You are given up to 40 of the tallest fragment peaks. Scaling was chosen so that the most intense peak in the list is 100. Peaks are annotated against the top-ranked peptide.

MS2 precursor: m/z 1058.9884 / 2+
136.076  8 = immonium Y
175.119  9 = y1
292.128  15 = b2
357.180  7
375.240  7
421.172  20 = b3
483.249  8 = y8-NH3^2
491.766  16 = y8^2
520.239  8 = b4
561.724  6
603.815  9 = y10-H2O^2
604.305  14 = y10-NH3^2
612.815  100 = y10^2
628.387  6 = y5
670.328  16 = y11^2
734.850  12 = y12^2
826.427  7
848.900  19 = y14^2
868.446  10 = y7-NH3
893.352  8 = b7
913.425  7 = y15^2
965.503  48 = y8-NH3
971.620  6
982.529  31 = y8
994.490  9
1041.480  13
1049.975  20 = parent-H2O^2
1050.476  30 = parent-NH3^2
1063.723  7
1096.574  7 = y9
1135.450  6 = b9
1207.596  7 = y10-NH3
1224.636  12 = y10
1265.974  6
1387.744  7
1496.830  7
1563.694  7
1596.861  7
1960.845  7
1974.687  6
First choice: YQEVEEDQNPPC(+57.02)PRLSR
Conf.: near certain, 99%
Explained intensity: 80%

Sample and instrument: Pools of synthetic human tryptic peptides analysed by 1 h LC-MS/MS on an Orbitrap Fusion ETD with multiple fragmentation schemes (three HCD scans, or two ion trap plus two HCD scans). The peptide ions were fragmented by HCD. Sample: chemically synthesised peptides.